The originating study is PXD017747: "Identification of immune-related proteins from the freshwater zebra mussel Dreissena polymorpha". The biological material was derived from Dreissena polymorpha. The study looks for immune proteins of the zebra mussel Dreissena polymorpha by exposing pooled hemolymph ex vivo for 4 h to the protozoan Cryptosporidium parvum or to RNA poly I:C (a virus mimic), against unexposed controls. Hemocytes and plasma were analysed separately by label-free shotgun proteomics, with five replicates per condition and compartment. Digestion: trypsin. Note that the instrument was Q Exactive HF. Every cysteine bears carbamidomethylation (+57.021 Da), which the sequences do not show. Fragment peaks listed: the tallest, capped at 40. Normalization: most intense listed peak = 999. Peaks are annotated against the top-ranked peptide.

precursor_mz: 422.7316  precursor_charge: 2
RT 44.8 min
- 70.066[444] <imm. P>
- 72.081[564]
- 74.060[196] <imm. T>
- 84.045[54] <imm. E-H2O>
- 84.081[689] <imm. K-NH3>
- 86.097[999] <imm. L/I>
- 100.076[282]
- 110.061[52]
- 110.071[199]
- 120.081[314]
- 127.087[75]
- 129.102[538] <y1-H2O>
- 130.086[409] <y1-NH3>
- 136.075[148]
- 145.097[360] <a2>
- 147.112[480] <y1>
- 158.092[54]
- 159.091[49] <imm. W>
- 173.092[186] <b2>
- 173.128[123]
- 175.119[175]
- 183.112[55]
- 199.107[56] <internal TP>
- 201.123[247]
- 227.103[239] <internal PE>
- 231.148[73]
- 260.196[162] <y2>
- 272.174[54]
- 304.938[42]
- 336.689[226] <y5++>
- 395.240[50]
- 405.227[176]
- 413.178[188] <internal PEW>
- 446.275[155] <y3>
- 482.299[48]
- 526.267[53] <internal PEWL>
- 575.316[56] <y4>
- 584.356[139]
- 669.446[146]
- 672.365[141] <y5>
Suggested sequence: ATPEWLK (99%)
Modifications: none; Formula: C40H61N9O11; Error: -0.5 ppm; Share of listed intensity explained: 65%; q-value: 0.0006; Observed mass: 843.449 Da; Order not shown by the fragments: A1-T2